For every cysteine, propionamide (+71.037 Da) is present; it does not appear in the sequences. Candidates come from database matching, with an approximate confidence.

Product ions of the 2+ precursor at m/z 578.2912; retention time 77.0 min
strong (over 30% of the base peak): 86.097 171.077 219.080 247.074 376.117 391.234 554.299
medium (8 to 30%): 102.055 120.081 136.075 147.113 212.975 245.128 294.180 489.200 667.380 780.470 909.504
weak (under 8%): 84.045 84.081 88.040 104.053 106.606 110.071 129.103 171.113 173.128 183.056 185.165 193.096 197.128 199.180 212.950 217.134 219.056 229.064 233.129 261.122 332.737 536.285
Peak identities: 84.05 (immonium E-H2O); 84.08 (immonium K-NH3); 86.10 (immonium L/I); 88.04 (a_1); 102.06 (immonium E); 104.05 (immonium M); 120.08 (immonium F); 129.10 (y_1-H2O); 136.08 (immonium Y); 147.11 (y_1); 217.13 (internal PF-CO); 219.08 (a_2); 229.06 (b_2-H2O); 233.13 (internal YP-CO); 245.13 (internal PF); 247.07 (b_2); 261.12 (internal YP); 294.18 (y_2); 376.12 (b_3); 391.23 (y_3); 489.20 (b_4); 536.29 (y_4-H2O); 554.30 (y_4); 667.38 (y_5); 780.47 (y_6); 909.50 (y_7)
Rank 1: DMELIYPFK
Probability: 99%
Explained intensity: 81% | Bonds covered: 7 of 8 | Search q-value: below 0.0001 | Source protein: Epoxide hydrolase 1 (EPHX1, A0A3Q1M9R4) | Location: 337-345 | Protein's organism: Bos taurus | Neutral mass: 1154.568 Da | Residues whose order the peaks leave open: D1-M2

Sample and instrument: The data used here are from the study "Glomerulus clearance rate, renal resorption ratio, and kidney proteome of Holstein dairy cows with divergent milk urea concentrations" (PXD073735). Sampled organism(s): Bos taurus. The sample: strain: German Holstein; material: kidney cortex and medulla; medium: total mixed ration, 15% crude protein. The peptides come from proteins digested with trypsin. MS instrument: Q Exactive HF.